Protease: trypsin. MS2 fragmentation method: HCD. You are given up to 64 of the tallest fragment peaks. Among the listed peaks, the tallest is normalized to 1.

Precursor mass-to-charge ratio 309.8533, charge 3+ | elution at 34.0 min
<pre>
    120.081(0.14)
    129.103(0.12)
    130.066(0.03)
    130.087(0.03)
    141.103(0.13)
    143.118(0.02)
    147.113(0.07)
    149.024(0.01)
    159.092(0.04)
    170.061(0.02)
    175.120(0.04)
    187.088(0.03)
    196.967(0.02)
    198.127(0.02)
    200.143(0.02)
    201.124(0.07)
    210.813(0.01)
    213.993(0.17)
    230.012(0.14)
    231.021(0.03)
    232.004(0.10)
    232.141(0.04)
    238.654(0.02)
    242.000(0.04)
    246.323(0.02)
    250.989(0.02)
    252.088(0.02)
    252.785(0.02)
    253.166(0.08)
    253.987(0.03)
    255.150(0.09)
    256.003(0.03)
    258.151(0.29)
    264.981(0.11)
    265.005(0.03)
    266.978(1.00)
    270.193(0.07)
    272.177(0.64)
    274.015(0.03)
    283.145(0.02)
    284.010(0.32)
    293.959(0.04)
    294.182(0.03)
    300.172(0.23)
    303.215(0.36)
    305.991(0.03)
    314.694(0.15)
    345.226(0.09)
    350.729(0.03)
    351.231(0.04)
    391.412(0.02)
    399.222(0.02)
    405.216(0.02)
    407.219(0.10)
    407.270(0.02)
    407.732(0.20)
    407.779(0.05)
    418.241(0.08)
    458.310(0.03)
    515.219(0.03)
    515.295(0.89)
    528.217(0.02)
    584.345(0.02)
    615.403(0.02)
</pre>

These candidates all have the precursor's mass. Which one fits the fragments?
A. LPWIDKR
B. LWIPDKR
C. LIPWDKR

B
Matched b and y ions stand at 4 for A, 8 for B and 4 for C.

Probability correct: 99%
Assigned peaks: y1 at 175.120 | y2 at 303.215 | y3 at 418.241 | y4 at 515.295 | y4 2+ at 258.151 | y5 2+ at 314.694 | y6 2+ at 407.732 | b2 at 300.172 | y6-NH3 2+ at 399.222 | a2 at 272.177 | imm(W) at 159.092